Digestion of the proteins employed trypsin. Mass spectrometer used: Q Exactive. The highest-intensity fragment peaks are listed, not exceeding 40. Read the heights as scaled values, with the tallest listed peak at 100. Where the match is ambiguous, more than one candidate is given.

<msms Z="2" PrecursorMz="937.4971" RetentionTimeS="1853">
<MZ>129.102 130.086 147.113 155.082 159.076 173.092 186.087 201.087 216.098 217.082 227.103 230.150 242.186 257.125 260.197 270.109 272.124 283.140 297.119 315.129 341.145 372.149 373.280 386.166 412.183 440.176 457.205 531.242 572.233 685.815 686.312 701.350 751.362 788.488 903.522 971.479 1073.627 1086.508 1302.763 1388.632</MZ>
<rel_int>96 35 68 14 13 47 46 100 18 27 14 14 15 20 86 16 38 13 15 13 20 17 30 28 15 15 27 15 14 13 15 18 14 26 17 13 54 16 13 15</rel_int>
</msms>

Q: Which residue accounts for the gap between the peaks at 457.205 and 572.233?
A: The spacing of 115.028 matches aspartate (D), whose residue mass is 115.027.

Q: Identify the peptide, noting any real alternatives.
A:
- AEANADTKGLDTSNLIIK (99%)

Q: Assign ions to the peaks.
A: y1-H2O = 129.102 | y1-NH3 = 130.086 | y1 = 147.113 | a2 = 173.092 | internal AN = 186.087 | b2 = 201.087 | internal DT = 217.082 | internal TK = 230.150 | y2-H2O = 242.186 | internal ANA = 257.125 | y2 = 260.197 | b3 = 272.124 | internal EAN-H2O = 297.119 | internal EAN = 315.129 | internal ANAD = 372.149 | y3 = 373.280 | b4 = 386.166 | b5-NH3 = 440.176 | b5 = 457.205 | b6 = 572.233 | b14-H2O++ = 685.815 | b14-NH3++ = 686.312 | b15++ = 751.362 | y7 = 788.488 | y8 = 903.522 | b10 = 971.479 | y10 = 1073.627 | b11 = 1086.508 | y12 = 1302.763 | b14 = 1388.632

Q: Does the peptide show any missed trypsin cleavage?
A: 1 found, after K8.

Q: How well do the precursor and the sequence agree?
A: The calculated value is m/z 937.4969, and the resulting error is +0.2 ppm.